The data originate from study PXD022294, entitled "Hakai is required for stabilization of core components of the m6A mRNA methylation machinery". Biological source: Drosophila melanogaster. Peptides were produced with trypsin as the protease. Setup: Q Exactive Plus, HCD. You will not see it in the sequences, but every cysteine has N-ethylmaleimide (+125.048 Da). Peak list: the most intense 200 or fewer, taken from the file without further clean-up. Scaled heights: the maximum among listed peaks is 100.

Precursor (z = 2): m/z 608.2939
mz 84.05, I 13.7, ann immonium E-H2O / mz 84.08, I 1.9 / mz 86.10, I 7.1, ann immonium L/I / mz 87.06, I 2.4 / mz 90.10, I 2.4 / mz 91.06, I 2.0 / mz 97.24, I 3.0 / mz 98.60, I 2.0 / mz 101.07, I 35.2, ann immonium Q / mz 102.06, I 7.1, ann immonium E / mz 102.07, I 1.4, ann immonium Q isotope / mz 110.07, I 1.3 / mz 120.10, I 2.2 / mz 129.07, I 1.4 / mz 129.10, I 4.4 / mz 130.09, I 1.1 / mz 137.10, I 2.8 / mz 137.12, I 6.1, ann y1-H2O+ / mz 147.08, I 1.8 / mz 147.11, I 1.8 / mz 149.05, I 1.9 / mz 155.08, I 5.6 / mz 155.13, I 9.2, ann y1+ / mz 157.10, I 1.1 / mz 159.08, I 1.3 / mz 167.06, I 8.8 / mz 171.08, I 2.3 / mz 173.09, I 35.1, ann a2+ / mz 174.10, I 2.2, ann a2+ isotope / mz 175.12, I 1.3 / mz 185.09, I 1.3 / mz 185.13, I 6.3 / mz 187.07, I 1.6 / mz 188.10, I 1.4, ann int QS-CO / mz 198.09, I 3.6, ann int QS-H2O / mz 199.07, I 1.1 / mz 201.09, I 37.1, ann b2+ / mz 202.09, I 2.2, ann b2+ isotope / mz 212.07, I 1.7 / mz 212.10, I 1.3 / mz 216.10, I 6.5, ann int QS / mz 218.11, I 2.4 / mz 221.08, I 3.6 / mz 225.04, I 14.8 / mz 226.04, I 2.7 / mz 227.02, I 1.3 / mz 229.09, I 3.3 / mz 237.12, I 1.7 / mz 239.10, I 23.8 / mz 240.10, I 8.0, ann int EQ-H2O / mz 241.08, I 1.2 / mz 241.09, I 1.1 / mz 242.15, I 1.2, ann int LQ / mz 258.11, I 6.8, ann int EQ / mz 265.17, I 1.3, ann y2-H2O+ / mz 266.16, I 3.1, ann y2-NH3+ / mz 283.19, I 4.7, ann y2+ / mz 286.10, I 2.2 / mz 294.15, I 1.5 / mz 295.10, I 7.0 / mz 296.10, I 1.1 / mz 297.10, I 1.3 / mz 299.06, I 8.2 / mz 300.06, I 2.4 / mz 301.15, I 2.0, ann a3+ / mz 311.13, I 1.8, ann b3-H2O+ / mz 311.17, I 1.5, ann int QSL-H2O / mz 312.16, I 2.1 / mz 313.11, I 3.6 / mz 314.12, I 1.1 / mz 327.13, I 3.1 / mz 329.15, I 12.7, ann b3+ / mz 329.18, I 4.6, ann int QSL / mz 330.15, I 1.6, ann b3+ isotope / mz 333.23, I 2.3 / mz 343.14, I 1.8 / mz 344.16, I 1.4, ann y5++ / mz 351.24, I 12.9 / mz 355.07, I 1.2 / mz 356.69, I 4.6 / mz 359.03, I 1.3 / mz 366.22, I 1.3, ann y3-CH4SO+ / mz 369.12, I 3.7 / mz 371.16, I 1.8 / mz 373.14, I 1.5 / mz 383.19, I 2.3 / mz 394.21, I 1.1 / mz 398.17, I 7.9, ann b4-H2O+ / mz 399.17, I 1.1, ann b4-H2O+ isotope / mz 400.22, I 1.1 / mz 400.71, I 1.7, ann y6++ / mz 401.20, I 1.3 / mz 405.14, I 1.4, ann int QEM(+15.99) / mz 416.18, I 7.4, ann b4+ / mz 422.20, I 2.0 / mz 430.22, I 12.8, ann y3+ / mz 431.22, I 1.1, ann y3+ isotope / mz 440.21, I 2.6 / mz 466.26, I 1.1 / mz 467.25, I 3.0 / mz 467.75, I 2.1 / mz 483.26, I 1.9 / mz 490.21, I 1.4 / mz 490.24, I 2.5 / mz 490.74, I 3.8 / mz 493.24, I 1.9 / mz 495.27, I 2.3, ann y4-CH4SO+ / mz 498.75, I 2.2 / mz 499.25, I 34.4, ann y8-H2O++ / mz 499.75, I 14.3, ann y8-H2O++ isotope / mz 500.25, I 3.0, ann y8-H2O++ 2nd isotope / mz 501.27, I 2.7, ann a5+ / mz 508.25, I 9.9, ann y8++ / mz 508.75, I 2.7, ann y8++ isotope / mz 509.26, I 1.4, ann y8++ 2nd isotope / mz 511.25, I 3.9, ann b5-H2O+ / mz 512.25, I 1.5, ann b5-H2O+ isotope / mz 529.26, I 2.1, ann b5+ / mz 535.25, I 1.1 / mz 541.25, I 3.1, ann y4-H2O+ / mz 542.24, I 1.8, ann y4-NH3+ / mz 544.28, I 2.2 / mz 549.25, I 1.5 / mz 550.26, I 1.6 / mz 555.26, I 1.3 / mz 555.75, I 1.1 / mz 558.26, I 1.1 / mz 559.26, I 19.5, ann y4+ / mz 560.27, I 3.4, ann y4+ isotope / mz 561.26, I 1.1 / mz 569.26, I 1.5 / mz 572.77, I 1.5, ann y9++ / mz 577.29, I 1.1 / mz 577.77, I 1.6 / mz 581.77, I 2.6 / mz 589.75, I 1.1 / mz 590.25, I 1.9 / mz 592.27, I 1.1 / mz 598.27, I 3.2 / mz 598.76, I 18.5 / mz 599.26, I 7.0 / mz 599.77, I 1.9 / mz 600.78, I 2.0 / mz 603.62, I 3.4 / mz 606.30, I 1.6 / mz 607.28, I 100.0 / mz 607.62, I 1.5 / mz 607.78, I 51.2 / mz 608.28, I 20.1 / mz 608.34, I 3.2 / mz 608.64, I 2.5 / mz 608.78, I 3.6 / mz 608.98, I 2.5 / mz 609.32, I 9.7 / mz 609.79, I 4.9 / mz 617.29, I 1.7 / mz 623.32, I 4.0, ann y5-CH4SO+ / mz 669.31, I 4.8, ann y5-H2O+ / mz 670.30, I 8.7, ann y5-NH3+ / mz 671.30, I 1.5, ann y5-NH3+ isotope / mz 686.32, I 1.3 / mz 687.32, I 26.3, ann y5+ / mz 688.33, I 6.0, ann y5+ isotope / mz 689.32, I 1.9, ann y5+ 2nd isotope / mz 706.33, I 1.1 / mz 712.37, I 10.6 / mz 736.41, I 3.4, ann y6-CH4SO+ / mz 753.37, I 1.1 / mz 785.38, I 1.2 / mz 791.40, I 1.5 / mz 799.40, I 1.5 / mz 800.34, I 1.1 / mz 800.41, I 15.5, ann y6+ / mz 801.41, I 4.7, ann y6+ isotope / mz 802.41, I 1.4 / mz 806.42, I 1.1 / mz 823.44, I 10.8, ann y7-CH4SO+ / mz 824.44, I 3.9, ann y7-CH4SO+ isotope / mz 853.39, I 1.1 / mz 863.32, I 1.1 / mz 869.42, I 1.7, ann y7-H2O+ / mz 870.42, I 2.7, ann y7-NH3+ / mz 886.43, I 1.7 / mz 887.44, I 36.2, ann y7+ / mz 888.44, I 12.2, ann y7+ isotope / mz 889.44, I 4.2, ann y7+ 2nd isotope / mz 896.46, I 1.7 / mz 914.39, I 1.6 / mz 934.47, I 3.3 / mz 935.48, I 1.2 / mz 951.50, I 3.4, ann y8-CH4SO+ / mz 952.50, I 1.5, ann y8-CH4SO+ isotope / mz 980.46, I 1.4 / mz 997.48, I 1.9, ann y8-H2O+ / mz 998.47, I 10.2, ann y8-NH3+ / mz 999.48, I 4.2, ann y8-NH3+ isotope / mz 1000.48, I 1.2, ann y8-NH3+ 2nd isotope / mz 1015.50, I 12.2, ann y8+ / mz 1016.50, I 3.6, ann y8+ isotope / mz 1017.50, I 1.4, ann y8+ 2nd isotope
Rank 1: AEQSLQEM(+15.99)QK(+8.01)
Chance of being right: 0.99
Modified residues: oxidation on M8 and a heavy SILAC label on K10
Molecular formula: C42[13C]6H82N12[15N]2O20S
Precursor error: +3.3 ppm
Matched intensity: 52%
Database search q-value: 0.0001